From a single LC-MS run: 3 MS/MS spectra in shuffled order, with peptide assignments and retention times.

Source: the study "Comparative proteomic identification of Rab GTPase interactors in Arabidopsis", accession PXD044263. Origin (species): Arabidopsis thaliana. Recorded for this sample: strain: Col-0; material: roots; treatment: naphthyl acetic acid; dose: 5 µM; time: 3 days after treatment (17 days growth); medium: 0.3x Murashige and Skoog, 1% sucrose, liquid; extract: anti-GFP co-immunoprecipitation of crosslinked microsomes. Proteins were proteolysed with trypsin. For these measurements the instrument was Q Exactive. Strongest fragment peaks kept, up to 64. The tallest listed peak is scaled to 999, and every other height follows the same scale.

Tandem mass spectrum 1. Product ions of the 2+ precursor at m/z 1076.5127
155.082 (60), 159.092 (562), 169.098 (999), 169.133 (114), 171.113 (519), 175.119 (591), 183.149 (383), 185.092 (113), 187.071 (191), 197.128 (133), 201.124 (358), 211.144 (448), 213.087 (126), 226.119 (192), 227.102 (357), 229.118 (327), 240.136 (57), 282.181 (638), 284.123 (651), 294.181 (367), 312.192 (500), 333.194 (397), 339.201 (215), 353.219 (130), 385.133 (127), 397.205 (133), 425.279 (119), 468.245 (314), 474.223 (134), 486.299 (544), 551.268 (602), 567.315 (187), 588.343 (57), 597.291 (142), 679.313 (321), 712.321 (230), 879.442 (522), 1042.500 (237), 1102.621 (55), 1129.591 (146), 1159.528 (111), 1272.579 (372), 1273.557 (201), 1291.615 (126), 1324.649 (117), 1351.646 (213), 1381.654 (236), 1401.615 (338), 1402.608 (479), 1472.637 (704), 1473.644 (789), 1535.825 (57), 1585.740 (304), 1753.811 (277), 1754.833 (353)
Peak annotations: 333.194 [y2 +WK], 551.268 [y4 +SM], 679.313 [y5 +Q], 879.442 [y7 +SL], 1042.500 [y8 +Y], 1272.579 [y10 +DD], 1401.615 [y11 +E], 1472.637 [y12 +A], 1585.740 [y13 +L], 1753.811 [y15 +PA], 171.113 [b2 +GI], 567.315 [b6], 282.181 [internal PAL], 284.123 [internal DPA], 353.219 [internal PALA], 597.291 [internal PALAED], 159.092 [Imm-W], 1402.608 [y11 M+1], 1473.644 [y12 M+1]
Matches:
* GIIDPALAEDDYSLQSMWK [firm]
Elution time: 94.2 minutes

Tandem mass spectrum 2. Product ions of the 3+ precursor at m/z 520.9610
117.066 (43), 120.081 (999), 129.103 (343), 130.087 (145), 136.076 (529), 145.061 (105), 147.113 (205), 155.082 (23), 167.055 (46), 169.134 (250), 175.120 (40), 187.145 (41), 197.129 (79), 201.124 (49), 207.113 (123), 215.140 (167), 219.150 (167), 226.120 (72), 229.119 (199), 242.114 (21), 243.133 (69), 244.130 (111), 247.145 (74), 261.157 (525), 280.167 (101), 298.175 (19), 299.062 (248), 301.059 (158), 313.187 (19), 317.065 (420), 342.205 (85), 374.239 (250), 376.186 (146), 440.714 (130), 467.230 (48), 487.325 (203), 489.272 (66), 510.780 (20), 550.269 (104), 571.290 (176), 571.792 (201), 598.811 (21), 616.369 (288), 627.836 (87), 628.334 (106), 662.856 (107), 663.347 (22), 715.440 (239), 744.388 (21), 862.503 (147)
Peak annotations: 147.113 [y1 +K], 261.157 [y2 +N], 374.239 [y3 +L], 487.325 [y4 +I], 616.369 [y5 +E], 715.440 [y6 +V], 862.503 [y7 +F], 145.061 [b2 +GS], 129.103 [y1-H2O], 130.087 [y1-NH3], 244.130 [y2-NH3], 467.230 [b6-H2O], 117.066 [a2], 155.082 [internal GP], 169.134 [internal PV-CO], 187.145 [internal TL-CO], 197.129 [internal PV], 201.124 [internal VT], 215.140 [internal TL], 219.150 [internal FV-CO], 229.119 [internal VE], 242.114 [internal SGP], 243.133 [internal EI], 247.145 [internal FV], 280.167 [internal PVT-H2O], 298.175 [internal PVT], 342.205 [internal VEI], 376.186 [internal FVE], 489.272 [internal LFVE], 120.081 [Imm-F]
Matches:
* GSSGPVTLFVEILNK [firm]
Elution time: 95.6 minutes

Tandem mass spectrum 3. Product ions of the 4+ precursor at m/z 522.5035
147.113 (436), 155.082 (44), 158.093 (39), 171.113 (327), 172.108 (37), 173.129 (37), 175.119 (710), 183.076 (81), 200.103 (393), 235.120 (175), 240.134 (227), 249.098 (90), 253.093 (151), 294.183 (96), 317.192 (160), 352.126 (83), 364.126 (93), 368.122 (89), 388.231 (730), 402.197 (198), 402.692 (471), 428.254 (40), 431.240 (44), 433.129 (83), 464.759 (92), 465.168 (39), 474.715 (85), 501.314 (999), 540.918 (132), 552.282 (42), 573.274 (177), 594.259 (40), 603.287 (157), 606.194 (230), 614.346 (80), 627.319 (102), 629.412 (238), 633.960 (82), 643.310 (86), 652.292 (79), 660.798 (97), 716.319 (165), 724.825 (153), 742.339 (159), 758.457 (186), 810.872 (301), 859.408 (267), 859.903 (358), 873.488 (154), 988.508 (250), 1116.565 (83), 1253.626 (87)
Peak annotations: 175.119 [y1 +R], 317.192 [y3 +AA], 388.231 [y4 +A], 501.314 [y5 +L], 629.412 [y6 +K], 758.457 [y7 +E], 873.488 [y8 +D], 988.508 [y9 +D], 1116.565 [y10 +Q], 1253.626 [y11 +H], 627.319 [y11++], 742.339 [y13++ +DD], 810.872 [y14++ +H], 540.918 [y14+++], 859.408 [y15++ +P], 573.274 [y15+++], 171.113 [b2 +VA], 158.093 [y1-NH3], 172.108 [internal AQ-CO], 200.103 [internal AQ], 235.120 [internal PH], 253.093 [internal HD], 368.122 [internal HDD], 859.903 [y15++ M+1]
Matches:
* VAQAPHDDHQDDEKLAAAR [firm]
Elution time: 29.0 minutes